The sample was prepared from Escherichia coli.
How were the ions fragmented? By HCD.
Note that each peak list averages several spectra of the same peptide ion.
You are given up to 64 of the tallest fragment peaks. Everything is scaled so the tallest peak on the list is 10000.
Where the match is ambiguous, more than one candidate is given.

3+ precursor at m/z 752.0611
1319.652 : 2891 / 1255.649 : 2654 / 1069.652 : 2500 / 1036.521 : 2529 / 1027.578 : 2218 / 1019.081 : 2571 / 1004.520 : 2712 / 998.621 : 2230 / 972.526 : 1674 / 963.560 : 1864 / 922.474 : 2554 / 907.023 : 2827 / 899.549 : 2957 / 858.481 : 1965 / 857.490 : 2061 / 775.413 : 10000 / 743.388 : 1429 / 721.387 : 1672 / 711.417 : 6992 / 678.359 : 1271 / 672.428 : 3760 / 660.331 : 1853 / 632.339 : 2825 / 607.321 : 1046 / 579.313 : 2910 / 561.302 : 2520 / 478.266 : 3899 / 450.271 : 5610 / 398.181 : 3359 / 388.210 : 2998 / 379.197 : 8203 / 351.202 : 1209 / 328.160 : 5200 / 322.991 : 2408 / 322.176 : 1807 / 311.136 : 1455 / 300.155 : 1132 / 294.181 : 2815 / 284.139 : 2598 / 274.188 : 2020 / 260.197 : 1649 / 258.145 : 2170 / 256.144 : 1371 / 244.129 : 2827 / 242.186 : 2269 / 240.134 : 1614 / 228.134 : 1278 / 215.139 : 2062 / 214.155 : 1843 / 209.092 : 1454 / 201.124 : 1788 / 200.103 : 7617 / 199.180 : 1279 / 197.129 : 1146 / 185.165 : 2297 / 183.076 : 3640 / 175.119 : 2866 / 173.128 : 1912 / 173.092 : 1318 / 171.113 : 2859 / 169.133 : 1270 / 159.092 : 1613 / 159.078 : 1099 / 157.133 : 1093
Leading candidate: Q[-17.0265]PIGVTAAITPWNFPAAM[+15.9949]ITR
Estimated confidence: 99%
Mods: cyclisation to pyroglutamate on Q1 and oxidation on M18; Monoisotopic mass: 2253.1616 Da; Source protein: Succinate-semialdehyde dehydrogenase [NADP(+)] GabD (gabD, P25526); Residues: 145-165; Protein's organism: Escherichia coli
Peaks accounted for: 775.413 = y(7); 379.197 = b(4); 711.417 = y(7)-64; 450.271 = a(5); 478.266 = b(5); 398.181 = PWN internal; 388.210 = y(7)^2; 579.313 = b(6); 1319.652 = y(11); 175.119 = y(1); 244.129 = TAA internal; 632.339 = b(7)-18; 294.181 = a(3); 1255.649 = y(11)-64; 922.474 = y(8); 1036.521 = y(9); 561.302 = b(6)-18; 258.145 = GVT internal; 858.481 = y(8)-64; 660.331 = y(11)^2; 322.176 = b(3); 972.526 = y(9)-64; 721.387 = b(8); 240.134 = PAA internal; 159.092 = imm W; 209.092 = b(2); 678.359 = y(6); 351.202 = a(4); 607.321 = y(5)